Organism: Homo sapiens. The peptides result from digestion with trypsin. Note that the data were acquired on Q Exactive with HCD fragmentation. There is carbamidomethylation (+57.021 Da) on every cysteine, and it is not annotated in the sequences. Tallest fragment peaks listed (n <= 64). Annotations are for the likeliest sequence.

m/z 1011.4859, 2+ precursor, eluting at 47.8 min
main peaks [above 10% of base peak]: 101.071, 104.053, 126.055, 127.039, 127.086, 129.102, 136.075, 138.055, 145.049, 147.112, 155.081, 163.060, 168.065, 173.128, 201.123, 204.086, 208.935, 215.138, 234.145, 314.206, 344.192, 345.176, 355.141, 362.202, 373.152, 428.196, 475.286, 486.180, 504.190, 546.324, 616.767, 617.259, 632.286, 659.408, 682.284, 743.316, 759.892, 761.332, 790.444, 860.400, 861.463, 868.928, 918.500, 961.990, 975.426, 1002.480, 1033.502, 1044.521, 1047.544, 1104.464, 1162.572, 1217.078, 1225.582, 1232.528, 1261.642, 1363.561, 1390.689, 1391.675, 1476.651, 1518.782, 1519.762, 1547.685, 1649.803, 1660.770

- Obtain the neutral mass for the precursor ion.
  Neutral mass: 2020.957 Da; formula: (m/z − 1.00728) × 2.

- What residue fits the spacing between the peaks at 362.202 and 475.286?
  Here the gap is 113.084, a match for leucine or isoleucine (L/I) with its residue mass of 113.084.

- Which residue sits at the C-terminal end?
  It is lysine (K).

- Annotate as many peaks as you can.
  147.112 [y1 +K] | 234.145 [y2 +S] | 362.202 [y3 +Q] | 475.286 [y4 +I] | 546.324 [y5 +A] | 659.408 [y6 +L] | 790.444 [y7 +M] | 918.500 [y8 +Q] | 1047.544 [y9 +E] | 1162.572 [y10 +D] | 1261.642 [y11 +V] | 1390.689 [y12 +E] | 1518.782 [y13 +K] | 759.892 [y13++] | 1649.803 [y14 +M] | 868.928 [y15++ +S] | 155.081 [b2 +GP] | 373.152 [b4 +MS] | 504.190 [b5 +M] | 632.286 [b6 +K] | 761.332 [b7 +E] | 860.400 [b8 +V] | 975.426 [b9 +D] | 1104.464 [b10 +E] | 1232.528 [b11 +Q] | 616.767 [b11++] | 1363.561 [b12 +M] | 682.284 [b12++] | 1476.651 [b13 +L] | 1547.685 [b14 +A] | 1660.770 [b15 +I] | 129.102 [y1-H2O] | 344.192 [y3-H2O] | 345.176 [y3-NH3] | 355.141 [b4-H2O] | 486.180 [b5-H2O] | 743.316 [b7-H2O] | 127.086 [a2] | 1002.480 [parent-H2O++] | 101.071 [imm Q] | 104.053 [imm M]

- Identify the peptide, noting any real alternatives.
  GPMSMKEVDEQMLAIQSK
Confidence in the match: 99%

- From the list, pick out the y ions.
  y1, y2, y3, y4, y5, y6, y7, y8, y9, y10, y11, y12, y13, y14 and y15.